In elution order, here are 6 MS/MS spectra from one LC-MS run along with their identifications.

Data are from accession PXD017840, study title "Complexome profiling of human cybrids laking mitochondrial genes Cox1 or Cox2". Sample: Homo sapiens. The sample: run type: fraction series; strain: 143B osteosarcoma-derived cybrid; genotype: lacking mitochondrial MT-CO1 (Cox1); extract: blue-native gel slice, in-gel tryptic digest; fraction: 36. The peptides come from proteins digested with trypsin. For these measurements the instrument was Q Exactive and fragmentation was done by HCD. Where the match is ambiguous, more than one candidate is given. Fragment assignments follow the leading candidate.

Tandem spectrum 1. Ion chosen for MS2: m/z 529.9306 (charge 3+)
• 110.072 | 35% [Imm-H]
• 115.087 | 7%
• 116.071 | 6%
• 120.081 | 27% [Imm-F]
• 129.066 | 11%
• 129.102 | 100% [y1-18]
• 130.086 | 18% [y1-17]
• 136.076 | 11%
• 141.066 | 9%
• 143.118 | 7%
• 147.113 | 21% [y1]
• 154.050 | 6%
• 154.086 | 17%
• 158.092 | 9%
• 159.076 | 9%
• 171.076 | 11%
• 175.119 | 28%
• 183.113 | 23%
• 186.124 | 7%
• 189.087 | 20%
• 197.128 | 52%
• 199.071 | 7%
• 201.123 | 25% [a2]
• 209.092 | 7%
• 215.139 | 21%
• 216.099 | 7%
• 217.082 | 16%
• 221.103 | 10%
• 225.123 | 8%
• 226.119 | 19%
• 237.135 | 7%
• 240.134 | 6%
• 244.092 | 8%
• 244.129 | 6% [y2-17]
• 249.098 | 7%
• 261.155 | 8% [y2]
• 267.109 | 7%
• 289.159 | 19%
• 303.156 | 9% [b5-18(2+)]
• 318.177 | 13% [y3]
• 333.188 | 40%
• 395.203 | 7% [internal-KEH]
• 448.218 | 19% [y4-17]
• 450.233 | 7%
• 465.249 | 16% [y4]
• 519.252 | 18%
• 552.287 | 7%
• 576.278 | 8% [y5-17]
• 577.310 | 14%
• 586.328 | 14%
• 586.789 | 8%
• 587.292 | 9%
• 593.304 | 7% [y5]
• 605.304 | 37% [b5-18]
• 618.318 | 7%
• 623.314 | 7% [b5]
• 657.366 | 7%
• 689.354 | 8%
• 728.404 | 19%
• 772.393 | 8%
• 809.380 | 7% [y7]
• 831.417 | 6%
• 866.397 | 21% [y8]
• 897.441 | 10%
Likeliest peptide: EVKEHVGTDQFGNK (almost certain)

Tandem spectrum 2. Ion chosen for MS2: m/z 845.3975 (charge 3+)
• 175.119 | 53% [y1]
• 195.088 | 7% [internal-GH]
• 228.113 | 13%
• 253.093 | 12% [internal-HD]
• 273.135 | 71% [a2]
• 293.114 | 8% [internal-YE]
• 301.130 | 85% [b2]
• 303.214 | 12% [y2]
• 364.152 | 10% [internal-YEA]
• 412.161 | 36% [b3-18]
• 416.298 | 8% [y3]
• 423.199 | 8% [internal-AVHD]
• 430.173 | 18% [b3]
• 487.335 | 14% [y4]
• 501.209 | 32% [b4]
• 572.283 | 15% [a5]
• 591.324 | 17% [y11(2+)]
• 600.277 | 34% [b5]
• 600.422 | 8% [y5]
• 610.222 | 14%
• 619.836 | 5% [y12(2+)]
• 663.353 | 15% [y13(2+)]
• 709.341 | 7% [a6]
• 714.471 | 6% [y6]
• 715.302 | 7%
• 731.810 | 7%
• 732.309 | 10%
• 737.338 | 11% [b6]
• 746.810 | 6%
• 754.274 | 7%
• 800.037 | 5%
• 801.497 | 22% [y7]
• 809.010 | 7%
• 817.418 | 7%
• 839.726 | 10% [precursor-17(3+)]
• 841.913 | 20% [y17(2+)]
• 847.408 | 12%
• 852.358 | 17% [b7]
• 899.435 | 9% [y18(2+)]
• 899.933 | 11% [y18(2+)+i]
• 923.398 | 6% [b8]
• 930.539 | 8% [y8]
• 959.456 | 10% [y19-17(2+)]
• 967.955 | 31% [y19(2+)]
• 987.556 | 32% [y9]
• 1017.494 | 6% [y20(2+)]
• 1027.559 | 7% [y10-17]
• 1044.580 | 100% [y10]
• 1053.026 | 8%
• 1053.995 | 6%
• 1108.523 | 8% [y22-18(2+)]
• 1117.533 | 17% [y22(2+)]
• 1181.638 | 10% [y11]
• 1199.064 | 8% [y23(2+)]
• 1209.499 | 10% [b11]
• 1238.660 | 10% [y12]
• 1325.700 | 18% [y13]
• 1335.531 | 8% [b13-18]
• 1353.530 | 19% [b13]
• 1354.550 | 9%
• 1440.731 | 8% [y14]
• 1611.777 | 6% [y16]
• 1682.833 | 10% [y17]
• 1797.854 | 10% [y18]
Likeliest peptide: HYEAVHDAGNDSGHGGESNLALKR (almost certain)

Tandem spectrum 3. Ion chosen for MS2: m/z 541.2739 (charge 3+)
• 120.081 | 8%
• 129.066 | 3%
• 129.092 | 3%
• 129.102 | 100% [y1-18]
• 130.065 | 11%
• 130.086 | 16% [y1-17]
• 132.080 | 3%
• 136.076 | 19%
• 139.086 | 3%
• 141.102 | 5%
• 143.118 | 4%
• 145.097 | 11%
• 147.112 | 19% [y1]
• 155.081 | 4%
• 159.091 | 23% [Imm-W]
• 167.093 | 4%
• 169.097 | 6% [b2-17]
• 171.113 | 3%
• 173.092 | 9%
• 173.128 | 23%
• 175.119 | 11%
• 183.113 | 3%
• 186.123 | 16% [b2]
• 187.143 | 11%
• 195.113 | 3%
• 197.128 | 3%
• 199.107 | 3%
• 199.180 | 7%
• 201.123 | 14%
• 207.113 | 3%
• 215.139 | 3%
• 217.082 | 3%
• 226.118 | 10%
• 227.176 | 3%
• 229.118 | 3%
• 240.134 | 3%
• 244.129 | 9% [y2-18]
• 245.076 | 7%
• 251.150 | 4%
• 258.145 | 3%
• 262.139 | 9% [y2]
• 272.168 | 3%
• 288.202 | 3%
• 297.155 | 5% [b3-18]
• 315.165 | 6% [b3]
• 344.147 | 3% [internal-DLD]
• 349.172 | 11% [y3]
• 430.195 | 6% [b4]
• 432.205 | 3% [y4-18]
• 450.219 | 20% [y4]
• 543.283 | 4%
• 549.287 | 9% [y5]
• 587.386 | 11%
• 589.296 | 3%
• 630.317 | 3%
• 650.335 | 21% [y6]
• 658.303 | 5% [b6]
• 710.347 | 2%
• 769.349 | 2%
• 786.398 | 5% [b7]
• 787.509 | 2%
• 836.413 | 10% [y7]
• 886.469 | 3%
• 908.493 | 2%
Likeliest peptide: GKEDLDKWTVTSDK (almost certain)

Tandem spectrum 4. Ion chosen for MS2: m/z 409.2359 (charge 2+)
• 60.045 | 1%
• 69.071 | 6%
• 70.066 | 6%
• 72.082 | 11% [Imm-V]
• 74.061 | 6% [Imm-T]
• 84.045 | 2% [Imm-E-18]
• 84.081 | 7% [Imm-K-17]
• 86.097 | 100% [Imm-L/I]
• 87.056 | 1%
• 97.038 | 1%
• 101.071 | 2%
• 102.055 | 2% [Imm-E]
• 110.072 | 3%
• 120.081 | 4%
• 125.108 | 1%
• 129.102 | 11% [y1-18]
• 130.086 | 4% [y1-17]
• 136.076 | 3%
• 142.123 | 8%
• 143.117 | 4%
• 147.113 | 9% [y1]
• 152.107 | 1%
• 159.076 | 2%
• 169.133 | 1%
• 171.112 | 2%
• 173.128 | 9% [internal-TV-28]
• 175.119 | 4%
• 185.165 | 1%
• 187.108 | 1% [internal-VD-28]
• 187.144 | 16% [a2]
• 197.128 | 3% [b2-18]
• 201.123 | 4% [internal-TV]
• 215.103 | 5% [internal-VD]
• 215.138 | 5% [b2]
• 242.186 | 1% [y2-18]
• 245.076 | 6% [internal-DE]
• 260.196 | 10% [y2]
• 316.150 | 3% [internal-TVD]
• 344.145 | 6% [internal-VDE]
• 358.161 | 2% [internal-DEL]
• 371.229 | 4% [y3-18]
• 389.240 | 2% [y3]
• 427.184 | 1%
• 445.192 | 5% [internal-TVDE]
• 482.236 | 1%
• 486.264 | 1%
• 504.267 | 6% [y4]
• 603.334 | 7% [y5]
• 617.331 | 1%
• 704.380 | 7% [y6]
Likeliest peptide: ITVDELK (almost certain)

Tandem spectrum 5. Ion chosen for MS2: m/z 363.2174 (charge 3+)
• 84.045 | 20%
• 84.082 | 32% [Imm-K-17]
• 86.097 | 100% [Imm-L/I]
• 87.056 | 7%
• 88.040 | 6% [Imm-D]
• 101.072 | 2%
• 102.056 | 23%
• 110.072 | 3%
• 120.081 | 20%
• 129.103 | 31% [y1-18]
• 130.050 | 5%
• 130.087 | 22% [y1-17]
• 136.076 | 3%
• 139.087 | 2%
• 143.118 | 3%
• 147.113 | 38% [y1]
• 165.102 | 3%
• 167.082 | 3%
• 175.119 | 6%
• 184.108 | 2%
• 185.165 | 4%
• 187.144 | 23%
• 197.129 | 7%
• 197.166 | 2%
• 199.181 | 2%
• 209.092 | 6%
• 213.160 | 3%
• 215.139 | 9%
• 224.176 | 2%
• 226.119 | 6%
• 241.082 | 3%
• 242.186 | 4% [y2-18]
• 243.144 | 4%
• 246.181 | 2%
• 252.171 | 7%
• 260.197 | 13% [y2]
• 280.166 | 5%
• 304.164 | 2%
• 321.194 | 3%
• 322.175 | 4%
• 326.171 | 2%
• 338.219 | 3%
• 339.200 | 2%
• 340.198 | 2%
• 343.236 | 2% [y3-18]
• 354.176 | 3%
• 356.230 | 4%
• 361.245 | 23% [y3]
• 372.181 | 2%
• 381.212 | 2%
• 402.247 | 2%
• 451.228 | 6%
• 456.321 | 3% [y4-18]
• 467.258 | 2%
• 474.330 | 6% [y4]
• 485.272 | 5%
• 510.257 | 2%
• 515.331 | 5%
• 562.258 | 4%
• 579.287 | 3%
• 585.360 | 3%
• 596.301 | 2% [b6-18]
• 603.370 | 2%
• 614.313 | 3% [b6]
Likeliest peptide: SSKDVPLTIK (highly likely)

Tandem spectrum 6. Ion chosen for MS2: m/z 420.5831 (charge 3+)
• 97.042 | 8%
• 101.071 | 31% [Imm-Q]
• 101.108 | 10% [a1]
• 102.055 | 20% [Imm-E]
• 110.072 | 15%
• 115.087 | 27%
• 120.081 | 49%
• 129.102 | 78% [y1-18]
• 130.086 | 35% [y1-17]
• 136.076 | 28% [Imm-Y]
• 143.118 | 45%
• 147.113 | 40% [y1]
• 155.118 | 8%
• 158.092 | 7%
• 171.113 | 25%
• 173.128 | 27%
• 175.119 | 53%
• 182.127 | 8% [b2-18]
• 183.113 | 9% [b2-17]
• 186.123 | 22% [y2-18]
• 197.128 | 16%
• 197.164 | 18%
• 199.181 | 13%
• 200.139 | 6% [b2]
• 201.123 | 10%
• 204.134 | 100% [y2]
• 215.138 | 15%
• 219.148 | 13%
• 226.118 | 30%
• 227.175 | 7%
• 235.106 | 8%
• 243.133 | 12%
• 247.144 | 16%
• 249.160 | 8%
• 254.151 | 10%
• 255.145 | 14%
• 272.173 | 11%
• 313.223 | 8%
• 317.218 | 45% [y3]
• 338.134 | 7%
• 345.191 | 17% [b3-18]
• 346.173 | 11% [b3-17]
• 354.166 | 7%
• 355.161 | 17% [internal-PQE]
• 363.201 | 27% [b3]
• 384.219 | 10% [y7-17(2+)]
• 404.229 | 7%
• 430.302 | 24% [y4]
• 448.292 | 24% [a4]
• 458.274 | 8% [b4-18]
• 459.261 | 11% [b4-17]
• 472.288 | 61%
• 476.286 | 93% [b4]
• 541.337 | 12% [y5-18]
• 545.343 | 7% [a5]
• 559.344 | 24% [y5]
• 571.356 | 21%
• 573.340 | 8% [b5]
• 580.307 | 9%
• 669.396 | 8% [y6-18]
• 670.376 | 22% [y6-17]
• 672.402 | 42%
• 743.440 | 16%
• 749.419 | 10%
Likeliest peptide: KAYLPQELLGK (almost certain)